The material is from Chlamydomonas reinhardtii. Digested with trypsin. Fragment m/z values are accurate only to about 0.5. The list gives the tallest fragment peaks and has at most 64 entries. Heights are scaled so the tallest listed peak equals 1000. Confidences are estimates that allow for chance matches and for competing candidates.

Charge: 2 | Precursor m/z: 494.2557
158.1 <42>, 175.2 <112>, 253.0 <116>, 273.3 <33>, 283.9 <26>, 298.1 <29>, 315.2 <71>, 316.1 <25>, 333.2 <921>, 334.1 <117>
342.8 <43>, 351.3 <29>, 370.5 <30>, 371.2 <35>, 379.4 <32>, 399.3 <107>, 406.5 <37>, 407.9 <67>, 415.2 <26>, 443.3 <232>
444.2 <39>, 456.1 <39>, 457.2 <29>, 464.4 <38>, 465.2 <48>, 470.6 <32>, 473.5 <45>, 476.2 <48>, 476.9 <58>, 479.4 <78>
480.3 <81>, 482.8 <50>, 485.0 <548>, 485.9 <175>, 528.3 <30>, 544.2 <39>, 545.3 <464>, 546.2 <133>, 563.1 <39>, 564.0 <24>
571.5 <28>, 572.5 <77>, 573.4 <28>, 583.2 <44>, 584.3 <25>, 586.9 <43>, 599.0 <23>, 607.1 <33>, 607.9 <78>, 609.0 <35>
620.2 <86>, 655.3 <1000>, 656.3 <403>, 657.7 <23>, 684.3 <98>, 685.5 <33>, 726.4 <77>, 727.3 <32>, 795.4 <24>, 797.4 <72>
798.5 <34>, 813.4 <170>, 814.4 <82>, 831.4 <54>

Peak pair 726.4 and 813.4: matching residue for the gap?
Between the peaks lies a gap of 87.0, matching serine (S), for which the residue mass is 87.0.

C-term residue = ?
It is arginine (R).

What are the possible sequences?
[+42.0106]-MLRPDASR (confidence 99%)

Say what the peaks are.
- 158.1: y1-17
- 175.2: y1
- 315.2: y3-18
- 333.2: y3
- 415.2: a3
- 443.3: b3
- 444.2: b3 13C
- 485.0: precursor-18^2
- 528.3: y5-17
- 545.3: y5
- 546.2: y5 13C
- 655.3: b5
- 656.3: b5 13C
- 684.3: y6-17
- 685.5: y6-17 13C
- 726.4: b6
- 727.3: b6 13C
- 795.4: b7-18
- 797.4: y7-17
- 798.5: y7-17 13C
- 813.4: b7

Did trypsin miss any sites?
No.